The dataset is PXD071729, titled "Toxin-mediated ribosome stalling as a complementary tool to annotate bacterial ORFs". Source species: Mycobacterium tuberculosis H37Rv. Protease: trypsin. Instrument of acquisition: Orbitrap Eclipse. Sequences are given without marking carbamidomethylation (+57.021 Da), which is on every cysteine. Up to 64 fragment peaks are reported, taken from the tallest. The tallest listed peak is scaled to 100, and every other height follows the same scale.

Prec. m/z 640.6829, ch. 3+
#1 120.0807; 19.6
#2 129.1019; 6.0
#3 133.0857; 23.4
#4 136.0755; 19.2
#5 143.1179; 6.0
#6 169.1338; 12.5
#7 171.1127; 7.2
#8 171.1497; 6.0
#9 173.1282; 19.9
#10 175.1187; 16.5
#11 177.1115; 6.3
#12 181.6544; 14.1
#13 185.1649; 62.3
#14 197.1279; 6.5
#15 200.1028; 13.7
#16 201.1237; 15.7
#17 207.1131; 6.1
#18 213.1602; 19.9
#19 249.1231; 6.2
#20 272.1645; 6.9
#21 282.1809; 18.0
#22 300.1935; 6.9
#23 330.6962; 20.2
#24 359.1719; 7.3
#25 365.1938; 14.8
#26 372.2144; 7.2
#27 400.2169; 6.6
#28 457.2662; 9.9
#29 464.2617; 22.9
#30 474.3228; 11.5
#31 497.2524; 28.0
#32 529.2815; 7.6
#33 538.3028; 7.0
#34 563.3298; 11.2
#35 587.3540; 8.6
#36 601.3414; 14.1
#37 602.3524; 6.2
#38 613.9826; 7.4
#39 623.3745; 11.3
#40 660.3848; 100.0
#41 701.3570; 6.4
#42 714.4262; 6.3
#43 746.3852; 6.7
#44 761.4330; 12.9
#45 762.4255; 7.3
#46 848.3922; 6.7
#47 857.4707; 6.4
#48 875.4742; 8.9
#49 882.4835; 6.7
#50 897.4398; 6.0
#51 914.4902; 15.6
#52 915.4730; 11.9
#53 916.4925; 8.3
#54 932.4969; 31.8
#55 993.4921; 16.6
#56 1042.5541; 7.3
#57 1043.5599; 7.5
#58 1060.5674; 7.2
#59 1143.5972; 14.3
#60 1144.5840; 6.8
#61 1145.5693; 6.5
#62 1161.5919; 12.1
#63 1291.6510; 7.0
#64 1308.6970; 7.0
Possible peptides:
  VISIAQFTQGNTPVVW[+3.9949]R 0.90
Formula: C87H138N24O25 | Share of listed intensity explained: 62% | Cleavages seen: 10 of 16 | From protein: Iron-sulfur cluster carrier protein (mrp, P9WJN7) | Neutral mass: 1919.027 Da | Order not shown by the fragments: V1-I2, I4-Q9
Matched peaks: {"y1+": 175.1187, "y2+": 365.1938, "y3+": 464.2617, "y4+": 563.3298, "y5+": 660.3848, "y5++": 330.6962, "y6+": 761.4330, "y7+": 875.4742, "y8+": 932.4969, "b2+": 213.1602, "b3+": 300.1935, "y6-H2O++": 372.2144, "y7-H2O+": 857.4707, "y8-H2O+": 914.4902, "y8-NH3+": 915.4730, "y9-H2O+": 1042.5541, "y10-H2O+": 1143.5972, "y10-NH3+": 1144.5840, "y11-NH3+": 1291.6510, "b3-H2O+": 282.1809, "a2+": 185.1649, "internal PV-CO": 169.1338, "internal IS-CO": 173.1282, "internal PV": 197.1279, "internal AQ": 200.1028, "internal IS": 201.1237, "internal FT": 249.1231, "internal SIAQ": 400.2169, "Imm-F": 120.0807, "y9-H2O+ iso1": 1043.5599}